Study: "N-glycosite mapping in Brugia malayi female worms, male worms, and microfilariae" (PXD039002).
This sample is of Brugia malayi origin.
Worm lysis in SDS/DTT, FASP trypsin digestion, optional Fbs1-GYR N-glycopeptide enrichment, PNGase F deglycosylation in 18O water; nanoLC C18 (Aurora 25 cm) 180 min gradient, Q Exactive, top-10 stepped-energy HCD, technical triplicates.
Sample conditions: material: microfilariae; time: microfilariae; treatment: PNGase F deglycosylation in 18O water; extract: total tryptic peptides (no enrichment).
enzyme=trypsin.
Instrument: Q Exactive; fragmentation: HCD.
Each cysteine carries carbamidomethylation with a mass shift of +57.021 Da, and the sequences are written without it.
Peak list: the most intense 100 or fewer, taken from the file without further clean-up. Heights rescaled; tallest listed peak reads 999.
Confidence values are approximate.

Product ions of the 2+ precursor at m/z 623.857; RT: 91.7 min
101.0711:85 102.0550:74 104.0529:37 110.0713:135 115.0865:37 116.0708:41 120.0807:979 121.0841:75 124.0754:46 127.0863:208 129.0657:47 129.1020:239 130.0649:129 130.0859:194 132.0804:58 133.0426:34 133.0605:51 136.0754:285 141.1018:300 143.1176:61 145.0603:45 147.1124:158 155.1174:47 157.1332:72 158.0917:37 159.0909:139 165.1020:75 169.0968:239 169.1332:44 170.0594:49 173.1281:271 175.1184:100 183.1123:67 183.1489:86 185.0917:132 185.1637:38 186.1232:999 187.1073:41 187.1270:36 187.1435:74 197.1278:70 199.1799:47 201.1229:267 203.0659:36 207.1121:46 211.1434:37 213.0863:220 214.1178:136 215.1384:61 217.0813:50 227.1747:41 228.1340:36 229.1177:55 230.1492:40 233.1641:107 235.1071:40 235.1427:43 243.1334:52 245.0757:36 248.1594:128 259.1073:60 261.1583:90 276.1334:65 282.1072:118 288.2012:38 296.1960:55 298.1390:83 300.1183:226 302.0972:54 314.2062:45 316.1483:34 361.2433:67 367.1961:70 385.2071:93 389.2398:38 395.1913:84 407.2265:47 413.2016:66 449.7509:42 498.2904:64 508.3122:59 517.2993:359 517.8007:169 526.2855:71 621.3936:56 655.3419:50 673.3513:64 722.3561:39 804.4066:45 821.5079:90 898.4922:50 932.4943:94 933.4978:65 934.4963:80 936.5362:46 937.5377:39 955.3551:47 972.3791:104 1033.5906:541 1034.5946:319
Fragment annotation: 120.0807 Imm-F; 121.0841 Imm-F+i; 129.1020 y1-H2O; 130.0859 y1-NH3; 147.1124 y1; 186.1232 a2; 187.1270 a2+i; 214.1178 b2; 230.1492 y2-H2O; 248.1594 y2; 282.1072 PDS-H2O internal; 296.1960 SLL-H2O internal; 298.1390 DSL-H2O internal; 300.1183 PDS internal; 314.2062 SLL internal; 316.1483 DSL internal; 361.2433 y3; 413.2016 PDSL internal; 508.3122 y4; 517.2993 y9²⁺; 517.8007 y9²⁺+i; 526.2855 PDSLL internal; 621.3936 y5; 673.3513 PDSLLF internal; 821.5079 y7; 936.5362 y8; 937.5377 y8+i; 1033.5906 y9; 1034.5946 y9+i
Likeliest peptide: NVPDSLLFLTK [secure]
PTMs: none
Chemical formula: C58H95N13O17
Monoisotopic mass: 1245.6969 Da
Intensity explained: 49%
Cleavages seen: 8 of 10
Protein match: BMA-LAM-3 (bma-lam-3, A0A0I9N666)
Precursor neutral mass: 1245.699 Da
Order not shown by the fragments: N1-V2, S5-L6